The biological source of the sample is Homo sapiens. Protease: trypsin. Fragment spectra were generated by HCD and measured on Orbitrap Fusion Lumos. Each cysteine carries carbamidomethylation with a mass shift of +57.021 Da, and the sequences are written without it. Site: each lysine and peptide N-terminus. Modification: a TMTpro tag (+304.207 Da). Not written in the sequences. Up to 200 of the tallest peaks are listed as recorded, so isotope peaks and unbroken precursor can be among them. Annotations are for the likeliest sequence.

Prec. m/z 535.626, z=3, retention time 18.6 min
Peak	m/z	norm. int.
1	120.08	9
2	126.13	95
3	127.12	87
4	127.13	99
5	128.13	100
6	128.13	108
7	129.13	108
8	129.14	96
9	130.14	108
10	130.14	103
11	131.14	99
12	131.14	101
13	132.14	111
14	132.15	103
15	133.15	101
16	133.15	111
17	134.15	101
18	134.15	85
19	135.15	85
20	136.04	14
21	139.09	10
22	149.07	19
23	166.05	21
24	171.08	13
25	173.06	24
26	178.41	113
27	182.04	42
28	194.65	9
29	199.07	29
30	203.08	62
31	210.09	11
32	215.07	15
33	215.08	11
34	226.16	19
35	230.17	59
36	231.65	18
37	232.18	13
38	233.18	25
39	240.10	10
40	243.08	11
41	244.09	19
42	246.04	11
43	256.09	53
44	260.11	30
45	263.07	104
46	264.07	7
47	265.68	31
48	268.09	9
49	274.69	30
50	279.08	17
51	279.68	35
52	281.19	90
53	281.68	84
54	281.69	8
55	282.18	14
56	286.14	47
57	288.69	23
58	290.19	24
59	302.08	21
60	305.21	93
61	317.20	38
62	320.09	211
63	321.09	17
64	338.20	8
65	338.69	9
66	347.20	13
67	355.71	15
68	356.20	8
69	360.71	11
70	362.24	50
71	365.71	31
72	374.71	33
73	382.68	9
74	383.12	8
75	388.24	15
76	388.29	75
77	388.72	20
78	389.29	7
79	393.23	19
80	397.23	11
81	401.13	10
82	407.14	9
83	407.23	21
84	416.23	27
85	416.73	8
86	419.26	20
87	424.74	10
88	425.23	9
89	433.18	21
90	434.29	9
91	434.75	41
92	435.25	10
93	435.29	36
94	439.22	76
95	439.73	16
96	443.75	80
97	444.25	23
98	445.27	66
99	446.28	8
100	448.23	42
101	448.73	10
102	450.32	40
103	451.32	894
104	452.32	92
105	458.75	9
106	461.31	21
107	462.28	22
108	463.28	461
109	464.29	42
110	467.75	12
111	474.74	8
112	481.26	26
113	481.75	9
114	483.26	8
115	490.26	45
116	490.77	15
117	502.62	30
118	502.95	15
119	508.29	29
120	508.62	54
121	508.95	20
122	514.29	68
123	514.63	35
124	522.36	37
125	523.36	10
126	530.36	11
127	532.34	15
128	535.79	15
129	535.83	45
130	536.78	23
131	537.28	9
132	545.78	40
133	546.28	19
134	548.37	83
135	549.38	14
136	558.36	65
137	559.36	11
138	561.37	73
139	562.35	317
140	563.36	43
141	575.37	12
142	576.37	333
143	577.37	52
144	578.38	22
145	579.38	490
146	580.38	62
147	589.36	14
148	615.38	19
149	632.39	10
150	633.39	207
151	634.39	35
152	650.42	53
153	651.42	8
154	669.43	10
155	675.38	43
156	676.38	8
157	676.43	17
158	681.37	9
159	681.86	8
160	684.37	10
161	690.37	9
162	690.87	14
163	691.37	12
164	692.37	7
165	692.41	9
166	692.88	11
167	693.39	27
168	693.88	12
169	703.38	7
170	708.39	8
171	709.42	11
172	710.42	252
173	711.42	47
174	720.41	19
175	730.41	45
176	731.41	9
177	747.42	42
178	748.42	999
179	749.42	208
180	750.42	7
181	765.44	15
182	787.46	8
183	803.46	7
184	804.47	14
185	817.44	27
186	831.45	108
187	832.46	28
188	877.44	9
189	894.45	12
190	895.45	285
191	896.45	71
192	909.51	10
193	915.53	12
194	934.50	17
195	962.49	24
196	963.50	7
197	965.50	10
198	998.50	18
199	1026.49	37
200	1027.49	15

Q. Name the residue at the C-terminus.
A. K, that is, lysine.

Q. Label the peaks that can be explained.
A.
- y1 +K, 451.32
- y1²⁺, 226.16
- y2 +Q, 579.38
- y2²⁺, 290.19
- y3 +M, 710.42
- y3²⁺, 355.71
- b1 +G, 362.24
- b2 +T, 463.28
- b3 +I, 576.37
- b4 +G, 633.39
- b5 +D, 748.42
- b6 +M[+15.9949], 895.45
- b7 +M, 1026.49
- y1-NH3, 434.29
- y2-H2O, 561.37
- y2-NH3, 562.35
- y2-NH3²⁺, 281.68
- y3-H2O, 692.41
- y3-NH3, 693.39
- y3-NH3²⁺, 347.20
- y6-CH4SO, 965.50
- b2-H2O, 445.27
- b3-H2O, 558.36
- b4-H2O, 615.38
- b5-H2O, 730.41
- b6-CH4SO, 831.45
- b6-H2O, 877.44
- b7-CH4SO, 962.49
- a2, 435.29
- a3, 548.37
- a7, 998.50
- parent-CH4SO³⁺, 514.29
- int GD, 173.06
- int MQ, 260.11
- int DM[+15.9949], 263.07
- int M[+15.9949]M, 279.08
- int IGD, 286.14
- int GDM[+15.9949], 320.09
- int M[+15.9949]MQ, 407.14
- int IGDM[+15.9949], 433.18
- tag ion, 305.21
- tag reporter, 126.13
- tag reporter, 127.12
- tag reporter, 127.13
- tag reporter, 128.13
- tag reporter, 128.13
- tag reporter, 129.13
- tag reporter, 129.14
- tag reporter, 130.14
- tag reporter, 130.14
- tag reporter, 131.14
- tag reporter, 131.14
- tag reporter, 132.14
- tag reporter, 132.15
- tag reporter, 133.15
- tag reporter, 133.15
- tag reporter, 134.15
- tag reporter, 134.15
- tag reporter, 135.15
- int DM[+15.9949] 13C, 264.07
- y2-NH3²⁺ 13C, 282.18
- int GDM[+15.9949] 13C, 321.09
- b2-H2O 13C, 446.28
- y1 13C, 452.32
- b2 13C, 464.29
- parent-CH4SO³⁺ 13C, 514.63
- a3 13C, 549.38
- b3-H2O 13C, 559.36
- y2-NH3 13C, 563.36
- b3 13C, 577.37
- b3 13C2, 578.38
- y2 13C, 580.38
- b4 13C, 634.39
- y3 13C, 711.42
- b5-H2O 13C, 731.41
- b5 13C, 749.42
- b5 13C2, 750.42
- b6-CH4SO 13C, 832.46
- b6 13C, 896.45
- b7-CH4SO 13C, 963.50
- b7 13C, 1027.49

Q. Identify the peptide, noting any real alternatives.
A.
#1 GTIGDM[+15.9949]MQK: almost certain

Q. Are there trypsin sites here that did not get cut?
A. It has none.

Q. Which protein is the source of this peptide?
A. CUE domain-containing protein 2 (CUEDC2, Q9H467), residues 74 to 82.

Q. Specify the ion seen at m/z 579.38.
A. That's y2 at m/z 579.38, in other words the last 2 residues (QK), charge 1+.

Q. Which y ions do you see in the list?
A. y1, y2 and y3.